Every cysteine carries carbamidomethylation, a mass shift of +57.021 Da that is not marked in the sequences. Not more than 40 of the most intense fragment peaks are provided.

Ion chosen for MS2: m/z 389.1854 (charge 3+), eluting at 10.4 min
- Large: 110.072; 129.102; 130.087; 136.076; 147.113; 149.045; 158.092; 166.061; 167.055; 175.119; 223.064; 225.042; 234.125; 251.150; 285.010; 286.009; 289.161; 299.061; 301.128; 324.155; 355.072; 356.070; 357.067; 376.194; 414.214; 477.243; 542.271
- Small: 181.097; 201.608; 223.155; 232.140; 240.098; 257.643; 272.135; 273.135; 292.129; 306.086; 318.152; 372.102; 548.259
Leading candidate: IHYQM[Oxidation]TSGGR
Reliability: 99%
PTMs: oxidation on M5
Molecular formula: C48H76N16O16S
Calculated monoisotopic mass: 1164.5346 Da
Share of listed intensity explained: 44%
Bonds covered: 8 of 9
Peak identities: 110.072 immonium H, 136.076 immonium Y, 158.092 y1-NH3, 175.119 y1, 223.155 a2, 232.140 y2, 251.150 b2, 272.135 y3-NH3, 273.135 internal-HY-CO, 289.161 y3, 292.129 internal-YQ, 301.128 internal-HY, 376.194 y4, 414.214 b3, 477.243 y5, 542.271 b4

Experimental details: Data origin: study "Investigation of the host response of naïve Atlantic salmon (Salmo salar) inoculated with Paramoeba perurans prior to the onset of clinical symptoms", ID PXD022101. The biological source of the sample is Salmo salar. Conditions of this sample: material: blood serum. Proteins were proteolysed with trypsin. Instrument: Q Exactive; fragmentation: HCD.